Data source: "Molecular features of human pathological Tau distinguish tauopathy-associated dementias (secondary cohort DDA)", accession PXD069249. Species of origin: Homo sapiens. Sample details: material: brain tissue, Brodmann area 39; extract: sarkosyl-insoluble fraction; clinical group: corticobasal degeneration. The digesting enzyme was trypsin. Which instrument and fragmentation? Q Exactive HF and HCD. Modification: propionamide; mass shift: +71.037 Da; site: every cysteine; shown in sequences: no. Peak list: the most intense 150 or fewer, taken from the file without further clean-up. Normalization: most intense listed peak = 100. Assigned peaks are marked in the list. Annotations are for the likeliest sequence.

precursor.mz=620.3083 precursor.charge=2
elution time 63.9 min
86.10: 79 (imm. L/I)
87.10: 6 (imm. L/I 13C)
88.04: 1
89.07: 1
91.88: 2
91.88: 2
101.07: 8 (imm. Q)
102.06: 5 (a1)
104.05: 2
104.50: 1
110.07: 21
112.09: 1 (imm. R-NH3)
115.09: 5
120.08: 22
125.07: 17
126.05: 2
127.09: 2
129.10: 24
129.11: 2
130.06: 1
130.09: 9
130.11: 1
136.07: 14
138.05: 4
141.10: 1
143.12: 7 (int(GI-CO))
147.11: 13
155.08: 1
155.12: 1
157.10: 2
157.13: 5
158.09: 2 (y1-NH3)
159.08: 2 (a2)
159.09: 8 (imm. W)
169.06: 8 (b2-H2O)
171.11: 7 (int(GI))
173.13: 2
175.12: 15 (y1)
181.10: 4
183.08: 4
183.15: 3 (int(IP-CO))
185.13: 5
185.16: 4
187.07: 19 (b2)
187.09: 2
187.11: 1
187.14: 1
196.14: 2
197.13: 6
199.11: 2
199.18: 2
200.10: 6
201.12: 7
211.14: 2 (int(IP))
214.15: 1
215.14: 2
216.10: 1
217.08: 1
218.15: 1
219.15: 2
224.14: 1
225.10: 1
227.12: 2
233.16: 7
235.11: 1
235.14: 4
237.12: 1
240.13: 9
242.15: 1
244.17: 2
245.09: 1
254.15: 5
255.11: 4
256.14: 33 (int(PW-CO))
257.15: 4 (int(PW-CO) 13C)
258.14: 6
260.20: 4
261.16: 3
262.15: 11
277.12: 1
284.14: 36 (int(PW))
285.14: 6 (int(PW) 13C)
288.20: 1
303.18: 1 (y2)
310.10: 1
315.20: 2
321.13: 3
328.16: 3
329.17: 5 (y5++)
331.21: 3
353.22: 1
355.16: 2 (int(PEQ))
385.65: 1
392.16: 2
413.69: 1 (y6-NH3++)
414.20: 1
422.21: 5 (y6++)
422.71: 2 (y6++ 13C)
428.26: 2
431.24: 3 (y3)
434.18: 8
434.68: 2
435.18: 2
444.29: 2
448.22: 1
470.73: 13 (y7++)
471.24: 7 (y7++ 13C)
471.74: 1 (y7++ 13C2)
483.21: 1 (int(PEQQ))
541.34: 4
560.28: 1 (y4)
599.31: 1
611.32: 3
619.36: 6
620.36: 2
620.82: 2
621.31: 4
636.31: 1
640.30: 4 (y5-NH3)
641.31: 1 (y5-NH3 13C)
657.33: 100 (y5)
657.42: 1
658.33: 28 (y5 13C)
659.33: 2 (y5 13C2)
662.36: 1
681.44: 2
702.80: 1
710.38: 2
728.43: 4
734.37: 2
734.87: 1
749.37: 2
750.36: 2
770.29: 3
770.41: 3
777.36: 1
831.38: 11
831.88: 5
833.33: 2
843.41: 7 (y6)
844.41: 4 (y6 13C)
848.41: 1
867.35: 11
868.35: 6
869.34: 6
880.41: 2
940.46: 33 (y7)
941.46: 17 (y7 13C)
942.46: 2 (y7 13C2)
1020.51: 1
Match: EGIPWPEQQR
Conf.: 0.99
Mods: none
Calculated mass: 1238.6044 Da
Mass error: -1.9 ppm
Intensity explained: 55%
Backbone bonds with an ion: 8 of 9
Protein match: Intercellular adhesion molecule 5 (ICAM5, Q9UMF0)
Protein positions: 705-714
Taxon: Homo sapiens